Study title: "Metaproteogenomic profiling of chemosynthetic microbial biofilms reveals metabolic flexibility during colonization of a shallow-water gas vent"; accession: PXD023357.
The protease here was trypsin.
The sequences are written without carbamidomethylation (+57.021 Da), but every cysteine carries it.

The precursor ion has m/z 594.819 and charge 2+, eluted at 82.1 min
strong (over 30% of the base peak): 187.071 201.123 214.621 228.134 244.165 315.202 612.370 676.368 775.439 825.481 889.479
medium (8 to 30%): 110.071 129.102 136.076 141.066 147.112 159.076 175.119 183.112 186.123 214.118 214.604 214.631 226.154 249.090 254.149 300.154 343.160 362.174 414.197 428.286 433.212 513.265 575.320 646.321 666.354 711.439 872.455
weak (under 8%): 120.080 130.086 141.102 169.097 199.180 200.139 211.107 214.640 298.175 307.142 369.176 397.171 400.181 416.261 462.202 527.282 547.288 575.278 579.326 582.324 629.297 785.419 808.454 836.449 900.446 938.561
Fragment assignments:
147.11	y1 +K
244.17	y2 +P
315.20	y3 +A
428.29	y4 +I
575.32	y5 +M[+15.9949]
676.37	y6 +T
775.44	y7 +V
889.48	y8 +N
187.07	b2 +AD
300.15	b3 +I
414.20	b4 +N
513.27	b5 +V
129.10	y1-H2O
130.09	y1-NH3
226.15	y2-H2O
298.18	y3-NH3
612.37	y6-CH4SO
711.44	y7-CH4SO
825.48	y8-CH4SO
872.46	y8-NH3
938.56	y9-CH4SO
397.17	b4-NH3
159.08	a2
141.10	AP-CO internal
169.10	AP internal
183.11	VT-H2O internal
186.12	NV-CO internal
200.14	IN-CO internal
201.12	VT internal
214.12	NV internal
228.13	IN internal
249.09	TM[+15.9949] internal
343.16	DIN internal
362.17	TM[+15.9949]I internal
433.21	TM[+15.9949]IA internal
462.20	NVTM[+15.9949] internal
Best candidate: ADINVTM[+15.9949]IAPK [99%]
Mods: oxidation on M7
Elemental formula: C51H89N13O17S
Calculated monoisotopic mass: 1187.6220 Da
Cleavages seen: 9 of 10
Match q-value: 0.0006